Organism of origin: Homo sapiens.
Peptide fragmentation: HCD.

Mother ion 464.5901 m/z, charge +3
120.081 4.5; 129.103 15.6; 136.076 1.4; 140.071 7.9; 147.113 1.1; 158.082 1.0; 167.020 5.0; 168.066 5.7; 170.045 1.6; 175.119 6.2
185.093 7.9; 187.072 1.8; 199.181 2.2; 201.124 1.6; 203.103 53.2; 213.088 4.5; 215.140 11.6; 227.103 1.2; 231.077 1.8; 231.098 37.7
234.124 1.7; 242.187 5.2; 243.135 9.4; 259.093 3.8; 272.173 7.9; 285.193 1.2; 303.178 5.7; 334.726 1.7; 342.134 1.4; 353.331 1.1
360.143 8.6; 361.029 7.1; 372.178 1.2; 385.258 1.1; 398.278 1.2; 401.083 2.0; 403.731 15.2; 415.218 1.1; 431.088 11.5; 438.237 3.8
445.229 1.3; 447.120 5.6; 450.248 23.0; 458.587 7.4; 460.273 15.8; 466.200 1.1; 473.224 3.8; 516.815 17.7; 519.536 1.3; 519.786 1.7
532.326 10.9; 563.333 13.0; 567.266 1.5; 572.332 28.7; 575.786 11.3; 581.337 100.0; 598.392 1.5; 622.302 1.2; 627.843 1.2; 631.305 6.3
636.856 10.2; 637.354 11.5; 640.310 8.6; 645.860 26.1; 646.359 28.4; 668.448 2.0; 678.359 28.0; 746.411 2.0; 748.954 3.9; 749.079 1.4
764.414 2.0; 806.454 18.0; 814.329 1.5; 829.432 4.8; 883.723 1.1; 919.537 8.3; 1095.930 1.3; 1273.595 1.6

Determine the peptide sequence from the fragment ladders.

Precursor m/z 464.5901 at 3+ works out to 1390.748 Da neutral mass.

Start at 19.018 (water plus a proton) and follow the y series from the C-terminus:
y1 175.119: +156.101 = R
y2 303.178: +128.059 = Q
y3 450.248: +147.070 = F
y4 563.333: +113.085 = L/I
y5 678.359: +115.026 = D
y6 806.454: +128.095 = K
y7 919.537: +113.083 = L/I
From the last y ion to the whole peptide (MH+): 472.22 = a gap of unknown composition

We read the b series from the N-terminus, starting from a proton (1.007):
b2 231.098: +230.091 = perhaps E + T, or M + V (order unknown)
b3 360.143: +129.045 = E
b4 473.224: +113.081 = L/I
b? 829.432: +356.208 = a gap of unknown composition

What the steps support is <gap 230.091>ELLKDLFQR; they leave the rest open. Leu and Ile weigh the same, so both are written L.

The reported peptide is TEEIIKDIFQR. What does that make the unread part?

TE weighs 230.090, for the gap of 230.091.
The peptide's calculated mass is 1390.746 Da.

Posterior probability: 0.99
Ion assignments: 120.081: immonium F, 175.119: y1, 203.103: a2, 213.088: b2-H2O, 215.140: int EI-CO, 231.098: b2, 242.187: int IK, 243.135: int EI, 259.093: int EE, 303.178: y2, 342.134: b3-H2O, 360.143: b3, 372.178: int EEI, 403.731: y6²⁺, 415.218: b7²⁺, 445.229: a4, 450.248: y3, 458.587: prec-H2O³⁺, 460.273: y7²⁺, 473.224: b4, 516.815: y8²⁺, 563.333: y4, 572.332: y9-H2O²⁺, 581.337: y9²⁺, 636.856: y10-H2O²⁺, 637.354: y10-H2O²⁺ isotope, 645.860: y10²⁺, 646.359: y10²⁺ isotope, 678.359: y5, 806.454: y6, 829.432: b7, 919.537: y7